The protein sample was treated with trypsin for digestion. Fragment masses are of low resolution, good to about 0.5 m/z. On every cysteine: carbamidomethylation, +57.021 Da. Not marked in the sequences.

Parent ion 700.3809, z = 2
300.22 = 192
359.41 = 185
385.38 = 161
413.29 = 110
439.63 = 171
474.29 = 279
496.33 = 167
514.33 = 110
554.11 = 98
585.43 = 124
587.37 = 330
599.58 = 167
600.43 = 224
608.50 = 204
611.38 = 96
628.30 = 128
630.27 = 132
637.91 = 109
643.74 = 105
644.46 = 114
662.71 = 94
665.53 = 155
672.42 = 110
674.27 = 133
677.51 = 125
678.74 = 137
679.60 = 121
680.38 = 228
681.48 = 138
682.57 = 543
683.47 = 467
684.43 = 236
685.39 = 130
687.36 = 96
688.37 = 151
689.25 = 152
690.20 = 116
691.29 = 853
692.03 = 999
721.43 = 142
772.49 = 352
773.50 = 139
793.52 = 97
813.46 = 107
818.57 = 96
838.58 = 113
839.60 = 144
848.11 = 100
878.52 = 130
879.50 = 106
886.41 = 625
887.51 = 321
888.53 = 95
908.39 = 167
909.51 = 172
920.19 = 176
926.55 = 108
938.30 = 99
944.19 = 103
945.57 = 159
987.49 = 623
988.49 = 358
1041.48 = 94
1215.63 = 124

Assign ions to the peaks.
{"300.22": "b3", "359.41": "y3", "413.29": "b4", "474.29": "y4", "496.33": "b5-H2O", "514.33": "b5", "587.37": "y5", "608.50": "y11²⁺", "611.38": "b6-NH3", "628.30": "b6", "691.29": "parent-H2O²⁺", "772.49": "y7", "773.50": "y7 13C", "813.46": "b8", "886.41": "y8", "887.51": "y8 13C", "909.51": "b9-NH3", "926.55": "b9", "987.49": "y9", "988.49": "y9 13C", "1041.48": "b10", "1215.63": "y11"}

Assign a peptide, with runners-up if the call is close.
IADLTNANLDALR (high)

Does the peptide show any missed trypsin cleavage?
Missed sites: 0.

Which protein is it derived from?
Calx-beta domain-containing protein (A0A8W8LP20), residues 566 to 578; number of other genes with the same peptide: 2.